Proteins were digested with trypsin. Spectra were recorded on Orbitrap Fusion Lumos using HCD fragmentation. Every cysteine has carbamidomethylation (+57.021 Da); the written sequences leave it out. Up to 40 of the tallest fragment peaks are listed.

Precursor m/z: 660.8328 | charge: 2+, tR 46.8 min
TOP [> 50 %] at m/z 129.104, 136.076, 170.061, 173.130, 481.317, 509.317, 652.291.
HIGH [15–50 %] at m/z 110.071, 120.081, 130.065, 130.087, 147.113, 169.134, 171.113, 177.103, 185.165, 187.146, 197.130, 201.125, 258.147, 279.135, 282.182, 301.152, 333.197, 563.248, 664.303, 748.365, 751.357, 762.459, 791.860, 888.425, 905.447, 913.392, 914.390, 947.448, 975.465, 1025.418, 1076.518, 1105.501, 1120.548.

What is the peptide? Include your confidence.
TVSQLQTN[+0.9840]DWK [good]

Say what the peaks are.
129.104 [y1-H2O+]; 130.087 [y1-NH3+]; 147.113 [y1+]; 173.130 [a2+]; 201.125 [b2+]; 333.197 [y2+]; 563.248 [y4+]; 664.303 [y5+]; 888.425 [y7-NH3+]; 905.447 [y7+]; 1120.548 [y9+]

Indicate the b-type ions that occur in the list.
b2.

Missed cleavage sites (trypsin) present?
The peptide contains none.